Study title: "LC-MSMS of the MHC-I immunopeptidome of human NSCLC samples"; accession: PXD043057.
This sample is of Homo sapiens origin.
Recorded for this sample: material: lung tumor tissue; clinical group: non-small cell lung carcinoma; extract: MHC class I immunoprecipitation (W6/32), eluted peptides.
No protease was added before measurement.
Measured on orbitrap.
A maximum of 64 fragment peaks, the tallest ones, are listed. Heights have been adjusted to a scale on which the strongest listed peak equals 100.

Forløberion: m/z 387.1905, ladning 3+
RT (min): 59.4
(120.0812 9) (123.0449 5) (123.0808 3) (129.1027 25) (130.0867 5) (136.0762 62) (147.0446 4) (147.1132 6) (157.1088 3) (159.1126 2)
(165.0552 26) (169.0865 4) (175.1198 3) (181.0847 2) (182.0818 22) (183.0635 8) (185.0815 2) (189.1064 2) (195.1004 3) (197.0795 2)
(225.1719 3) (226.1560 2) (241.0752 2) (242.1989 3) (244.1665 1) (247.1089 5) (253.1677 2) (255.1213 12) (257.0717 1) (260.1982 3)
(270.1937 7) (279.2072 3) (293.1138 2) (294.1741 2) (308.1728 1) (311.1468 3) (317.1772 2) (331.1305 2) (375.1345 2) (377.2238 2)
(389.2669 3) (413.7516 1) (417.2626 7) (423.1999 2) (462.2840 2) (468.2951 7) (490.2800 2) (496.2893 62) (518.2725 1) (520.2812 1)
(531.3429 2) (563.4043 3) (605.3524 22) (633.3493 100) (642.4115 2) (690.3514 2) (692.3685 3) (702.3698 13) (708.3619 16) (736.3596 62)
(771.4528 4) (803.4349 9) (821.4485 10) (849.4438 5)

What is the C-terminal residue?
Residue: tyrosine (Y).

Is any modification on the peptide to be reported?
No, nothing to report.

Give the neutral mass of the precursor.
1158.550 Da, from (m/z − 1.00728) × 3.

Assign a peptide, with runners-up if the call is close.
RLPEHCIEY [almost certain]

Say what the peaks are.
136.0762 -> Y immonium | 175.1198 -> b_3-18^2+ | 182.0818 -> y_1 | 241.0752 -> int(HC) | 242.1989 -> a_2 | 253.1677 -> b_2-17 | 270.1937 -> b_2 | 293.1138 -> y_2-18 | 308.1728 -> b_5-18^2+ | 317.1772 -> b_5^2+ | 468.2951 -> a_4 | 496.2893 -> b_4 | 605.3524 -> a_5 | 633.3493 -> b_5 | 708.3619 -> a_6 | 736.3596 -> b_6 | 821.4485 -> a_7 | 849.4438 -> b_7